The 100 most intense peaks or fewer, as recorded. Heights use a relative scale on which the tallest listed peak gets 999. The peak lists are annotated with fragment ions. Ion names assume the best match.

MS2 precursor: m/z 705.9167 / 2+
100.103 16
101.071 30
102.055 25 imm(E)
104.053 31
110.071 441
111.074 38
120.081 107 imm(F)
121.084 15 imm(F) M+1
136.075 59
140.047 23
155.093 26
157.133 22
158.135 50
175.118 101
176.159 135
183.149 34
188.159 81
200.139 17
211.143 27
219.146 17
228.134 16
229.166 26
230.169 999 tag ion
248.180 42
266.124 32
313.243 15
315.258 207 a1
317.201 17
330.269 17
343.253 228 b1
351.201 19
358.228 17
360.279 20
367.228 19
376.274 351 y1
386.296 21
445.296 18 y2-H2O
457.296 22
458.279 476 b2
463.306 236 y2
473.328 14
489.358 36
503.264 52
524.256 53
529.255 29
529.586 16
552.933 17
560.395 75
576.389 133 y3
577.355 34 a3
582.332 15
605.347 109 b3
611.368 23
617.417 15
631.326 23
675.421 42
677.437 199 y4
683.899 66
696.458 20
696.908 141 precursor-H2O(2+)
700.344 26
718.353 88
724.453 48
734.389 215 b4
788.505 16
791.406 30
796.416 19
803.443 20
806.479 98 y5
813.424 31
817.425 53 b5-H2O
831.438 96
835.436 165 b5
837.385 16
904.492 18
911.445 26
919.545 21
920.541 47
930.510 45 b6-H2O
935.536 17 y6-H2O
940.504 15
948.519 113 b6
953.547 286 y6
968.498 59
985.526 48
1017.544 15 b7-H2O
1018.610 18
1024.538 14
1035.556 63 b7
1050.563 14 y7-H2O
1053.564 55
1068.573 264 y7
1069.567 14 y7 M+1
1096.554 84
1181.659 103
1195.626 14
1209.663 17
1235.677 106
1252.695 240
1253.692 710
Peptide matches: {"(tmt)-IDFETLSK(tmt)": 0.99}
Theoretical neutral mass: 1409.8172 Da | Explained intensity: 54% | Bonds covered: 7 of 7 | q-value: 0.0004 | Protein match: Protein HTATIP2 (NEMVEDRAFT_v1g244837, A7SF50) | Residues: 81-88 | Organism: Nematostella vectensis | Order taken from the database: none

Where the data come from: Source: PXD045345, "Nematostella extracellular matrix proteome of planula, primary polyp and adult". The sample material stems from Nematostella vectensis. Sample conditions: material: decellularized mesoglea (extracellular matrix). Digest: trypsin. Spectra from Q Exactive.